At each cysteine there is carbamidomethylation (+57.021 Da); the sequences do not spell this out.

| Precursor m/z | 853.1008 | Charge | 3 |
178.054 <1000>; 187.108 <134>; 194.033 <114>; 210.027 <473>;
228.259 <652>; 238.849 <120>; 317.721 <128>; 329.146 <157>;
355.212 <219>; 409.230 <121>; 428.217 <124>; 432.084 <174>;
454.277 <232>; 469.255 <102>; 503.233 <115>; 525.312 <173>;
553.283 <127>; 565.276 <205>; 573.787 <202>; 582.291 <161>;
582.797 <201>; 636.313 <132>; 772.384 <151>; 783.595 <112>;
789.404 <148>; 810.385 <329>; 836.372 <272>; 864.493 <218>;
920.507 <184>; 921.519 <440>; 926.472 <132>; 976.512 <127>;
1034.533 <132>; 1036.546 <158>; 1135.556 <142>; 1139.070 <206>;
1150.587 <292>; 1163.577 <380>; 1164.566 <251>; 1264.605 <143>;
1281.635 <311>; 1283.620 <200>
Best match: EAQVHAK(+43.01)LNEIMNDGPELAVAHK
Certainty: highly likely, 90%
Molecular formula: C109H177N33O36S
Precursor mass error: +2.0 ppm
Share of listed intensity explained: 48%
Bond coverage: 15 of 22
Protein: Pheromone-binding protein Gp-9 (DBV15_09922, A0A4V3S9U5)
Location: 557-579
Order not shown by the fragments: E1-Q3, K7-L8, P16-L18, A21-K23
Ions assigned:
ion	m/z
y9	921.519
b10	1163.577
b14-17^2	810.385
y12	1281.635
y11	1150.587
y4	454.277
y3	355.212
y8	864.493
b5	565.276
b10-17^2	573.787
b10^2 isotope	582.797
b8	920.507
y5	525.312
b10^2	582.291
y10	1036.546
b3	329.146
b7-18	789.404
y12-17	1264.605
b9	1034.533
b6	636.313
b4	428.217

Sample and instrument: The analysed material came from Temnothorax nylanderi. Haemolymph in ammonium bicarbonate, reduced (DTT), alkylated (iodoacetamide), LysC/trypsin digested, C18 StageTip; nanoLC 50 cm C18, 90 min gradient, Orbitrap Exploris 480 Top20 DDA with HCD. Proteins were proteolysed with trypsin. Fragmented by HCD.